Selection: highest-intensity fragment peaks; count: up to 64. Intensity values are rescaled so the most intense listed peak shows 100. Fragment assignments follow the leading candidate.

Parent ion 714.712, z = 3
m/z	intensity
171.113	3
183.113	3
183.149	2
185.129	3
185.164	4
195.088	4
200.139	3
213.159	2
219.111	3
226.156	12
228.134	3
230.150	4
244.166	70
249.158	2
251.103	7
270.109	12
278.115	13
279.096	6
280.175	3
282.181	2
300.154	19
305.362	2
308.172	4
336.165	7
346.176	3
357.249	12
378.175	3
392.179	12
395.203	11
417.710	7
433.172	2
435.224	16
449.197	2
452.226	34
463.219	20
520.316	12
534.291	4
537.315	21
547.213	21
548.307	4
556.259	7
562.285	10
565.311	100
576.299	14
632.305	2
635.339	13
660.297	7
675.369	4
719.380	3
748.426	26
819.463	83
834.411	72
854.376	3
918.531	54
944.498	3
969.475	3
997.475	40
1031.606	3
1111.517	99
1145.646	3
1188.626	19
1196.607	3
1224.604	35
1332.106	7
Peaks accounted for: [(171.113, "int(GL)"), (183.113, "b2-H2O"), (185.129, "int(AL)"), (185.164, "int(LV-CO)"), (200.139, "int(NL-CO)"), (213.159, "int(LV)"), (226.156, "y2-H2O"), (228.134, "int(NL)"), (244.166, "y2"), (251.103, "int(DY-CO)"), (270.109, "int(PGD)"), (278.115, "int(YN)"), (279.096, "int(DY)"), (280.175, "int(LH(cam)-CO)"), (300.154, "int(ALD)"), (308.172, "int(LH(cam))"), (357.249, "y3"), (392.179, "int(LDY)"), (395.203, "b3"), (417.710, "b8++"), (433.172, "int(PGDY)"), (452.226, "b4"), (463.219, "int(ALDY)"), (520.316, "y4"), (537.315, "a5"), (547.213, "int(PGDYN)"), (556.259, "b10++"), (565.311, "b5"), (635.339, "y5"), (660.297, "int(PGDYNL)"), (719.380, "b7"), (748.426, "y6"), (819.463, "y7"), (834.411, "b8"), (918.531, "y8"), (969.475, "a9"), (997.475, "b9"), (1031.606, "y9"), (1111.517, "b10"), (1145.646, "y10"), (1196.607, "a11"), (1224.604, "b11")]
Suggested sequence: SLH(cam)GLPGDYNLVALDYLPK
ID confidence: 0.35
Also possible: (cam)-SLHGLPGDYNLVALDYLPK - 0.35; other - 0.30
Neutral mass: 2141.114 Da

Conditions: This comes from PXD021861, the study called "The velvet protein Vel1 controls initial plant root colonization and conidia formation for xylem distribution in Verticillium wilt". The sample was obtained from Verticillium dahliae JR2. Protease: trypsin. The spectra were recorded on Q Exactive HF. These are deconvoluted peaks, so an ion of higher charge, the precursor included, can appear at its 1+ m/z.